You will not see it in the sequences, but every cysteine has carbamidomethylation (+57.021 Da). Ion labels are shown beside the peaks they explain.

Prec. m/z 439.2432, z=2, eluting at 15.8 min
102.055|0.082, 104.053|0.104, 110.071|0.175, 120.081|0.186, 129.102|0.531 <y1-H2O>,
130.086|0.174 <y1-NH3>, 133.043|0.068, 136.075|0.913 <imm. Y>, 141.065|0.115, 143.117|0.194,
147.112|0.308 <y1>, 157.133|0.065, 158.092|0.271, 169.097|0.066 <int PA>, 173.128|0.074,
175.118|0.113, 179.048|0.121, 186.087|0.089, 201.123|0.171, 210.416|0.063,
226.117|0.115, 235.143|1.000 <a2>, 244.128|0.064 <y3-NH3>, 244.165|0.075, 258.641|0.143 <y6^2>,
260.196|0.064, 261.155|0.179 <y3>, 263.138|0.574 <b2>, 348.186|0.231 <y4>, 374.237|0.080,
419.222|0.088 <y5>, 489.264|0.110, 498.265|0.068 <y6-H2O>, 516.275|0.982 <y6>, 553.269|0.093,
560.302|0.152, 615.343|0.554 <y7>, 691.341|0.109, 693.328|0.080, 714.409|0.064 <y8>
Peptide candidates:
* YVVPASGGK (almost certain)
Mods: none
Formula: C40H64N10O12
Error: +1.5 ppm
Share of listed intensity explained: 68%
Bonds covered: 7 of 8
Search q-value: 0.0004
Neutral mass: 876.472 Da
Specificity: one end was not made by the enzyme

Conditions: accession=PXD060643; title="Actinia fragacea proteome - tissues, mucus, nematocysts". The sample was obtained from Actinia fragacea. Sample conditions: extract: SDT buffer protein extract, trypsin digest. Proteolysis: trypsin. Acquisition instrument: Q Exactive HF.